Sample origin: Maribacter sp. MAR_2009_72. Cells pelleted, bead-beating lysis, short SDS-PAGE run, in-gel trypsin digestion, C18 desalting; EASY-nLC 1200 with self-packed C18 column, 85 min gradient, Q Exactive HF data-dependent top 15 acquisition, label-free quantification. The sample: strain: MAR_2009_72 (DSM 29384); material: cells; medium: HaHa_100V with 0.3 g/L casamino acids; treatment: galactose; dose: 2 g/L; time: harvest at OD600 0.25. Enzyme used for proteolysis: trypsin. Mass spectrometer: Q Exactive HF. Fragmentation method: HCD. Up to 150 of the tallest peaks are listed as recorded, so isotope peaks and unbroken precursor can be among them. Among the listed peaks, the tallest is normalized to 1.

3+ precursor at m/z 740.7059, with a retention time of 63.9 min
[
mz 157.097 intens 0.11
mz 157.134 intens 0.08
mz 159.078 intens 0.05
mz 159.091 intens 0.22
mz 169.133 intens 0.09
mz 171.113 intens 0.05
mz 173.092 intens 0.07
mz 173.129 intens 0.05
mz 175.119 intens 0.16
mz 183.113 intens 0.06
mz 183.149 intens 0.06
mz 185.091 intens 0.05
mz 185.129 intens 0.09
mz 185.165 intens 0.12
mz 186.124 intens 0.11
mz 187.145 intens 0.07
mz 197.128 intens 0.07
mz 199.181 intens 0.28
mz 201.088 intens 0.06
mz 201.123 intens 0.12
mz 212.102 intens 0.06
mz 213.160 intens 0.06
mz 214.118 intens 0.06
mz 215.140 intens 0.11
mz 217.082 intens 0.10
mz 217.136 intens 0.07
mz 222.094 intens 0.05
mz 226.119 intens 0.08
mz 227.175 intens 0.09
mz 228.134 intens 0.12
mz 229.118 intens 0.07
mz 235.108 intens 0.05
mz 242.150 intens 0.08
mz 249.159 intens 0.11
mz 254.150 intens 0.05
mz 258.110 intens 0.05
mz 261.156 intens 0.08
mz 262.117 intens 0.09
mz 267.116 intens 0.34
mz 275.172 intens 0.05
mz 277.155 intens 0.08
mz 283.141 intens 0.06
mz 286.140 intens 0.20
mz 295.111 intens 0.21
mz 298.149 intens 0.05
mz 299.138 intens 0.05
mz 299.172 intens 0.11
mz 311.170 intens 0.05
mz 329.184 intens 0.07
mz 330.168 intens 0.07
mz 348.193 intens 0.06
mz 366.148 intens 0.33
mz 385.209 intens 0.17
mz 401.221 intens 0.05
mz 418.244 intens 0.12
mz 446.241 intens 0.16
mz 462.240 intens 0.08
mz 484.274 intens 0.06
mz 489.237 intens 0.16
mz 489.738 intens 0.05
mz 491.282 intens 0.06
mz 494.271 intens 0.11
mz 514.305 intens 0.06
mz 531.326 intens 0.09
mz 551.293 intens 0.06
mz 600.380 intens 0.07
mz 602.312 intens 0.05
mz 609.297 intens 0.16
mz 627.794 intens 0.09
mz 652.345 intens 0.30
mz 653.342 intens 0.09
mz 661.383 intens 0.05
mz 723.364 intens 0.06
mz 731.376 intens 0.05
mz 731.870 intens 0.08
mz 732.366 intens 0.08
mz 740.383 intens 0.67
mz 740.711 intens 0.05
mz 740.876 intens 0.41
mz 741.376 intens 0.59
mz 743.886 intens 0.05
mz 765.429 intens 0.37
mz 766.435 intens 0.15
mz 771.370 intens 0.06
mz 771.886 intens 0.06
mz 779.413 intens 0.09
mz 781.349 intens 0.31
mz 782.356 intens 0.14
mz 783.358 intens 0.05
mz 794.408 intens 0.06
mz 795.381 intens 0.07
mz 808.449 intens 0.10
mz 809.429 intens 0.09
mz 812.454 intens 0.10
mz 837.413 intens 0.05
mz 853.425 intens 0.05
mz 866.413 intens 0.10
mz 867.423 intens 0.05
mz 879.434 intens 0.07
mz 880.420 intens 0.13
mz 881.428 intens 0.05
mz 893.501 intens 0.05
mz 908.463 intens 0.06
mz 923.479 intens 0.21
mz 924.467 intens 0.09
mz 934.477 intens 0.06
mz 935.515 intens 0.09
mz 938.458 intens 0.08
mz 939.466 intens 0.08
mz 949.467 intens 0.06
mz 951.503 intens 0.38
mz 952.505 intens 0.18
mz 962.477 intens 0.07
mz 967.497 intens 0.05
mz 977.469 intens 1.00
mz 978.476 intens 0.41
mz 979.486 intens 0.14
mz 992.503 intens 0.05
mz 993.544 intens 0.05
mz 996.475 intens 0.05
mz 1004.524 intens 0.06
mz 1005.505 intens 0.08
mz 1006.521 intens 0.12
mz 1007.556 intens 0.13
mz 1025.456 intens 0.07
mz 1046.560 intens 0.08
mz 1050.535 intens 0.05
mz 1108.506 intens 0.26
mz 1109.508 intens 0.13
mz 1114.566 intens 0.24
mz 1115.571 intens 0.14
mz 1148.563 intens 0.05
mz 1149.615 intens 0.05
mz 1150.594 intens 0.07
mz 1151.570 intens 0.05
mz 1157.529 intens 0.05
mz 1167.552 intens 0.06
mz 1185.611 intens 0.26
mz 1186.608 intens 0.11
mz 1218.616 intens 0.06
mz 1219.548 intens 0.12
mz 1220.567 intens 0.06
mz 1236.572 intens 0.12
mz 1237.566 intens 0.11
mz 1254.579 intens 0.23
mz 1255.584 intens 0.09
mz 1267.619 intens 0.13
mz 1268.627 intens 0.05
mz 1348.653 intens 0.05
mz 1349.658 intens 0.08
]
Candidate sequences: {"GVEVVATGSAIQMPVGDDVYGR": 0.99}
PTMs: none
Chemical formula: C95H154N26O33S
Precursor mass error: +3.0 ppm
Backbone bonds with an ion: 13 of 21
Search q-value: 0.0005
Source protein: ATP synthase subunit beta (atpD, A0A1H4KC18)
Observed mass: 2219.096 Da
Residues the ladder does not order: G1-V2, A6-A10, G16-D17, V19-G21
Fragment ions:
977.469: y9
978.476: y9 M+1
781.349: y7
1108.506: y10
286.140: b3
385.209: b4
489.237: y9^2
609.297: y5
175.119: y1
979.486: y9 M+2
782.356: y7 M+1
880.420: y8
1109.508: y10 M+1
1219.548: y11-NH3
1236.572: y11
157.097: b2
1237.566: y11 M+1
494.271: y4
1349.658: y12
329.184: int VATG
484.274: b5
881.428: y8 M+1
489.738: y9^2 M+1
254.150: int PVG
783.358: y7 M+2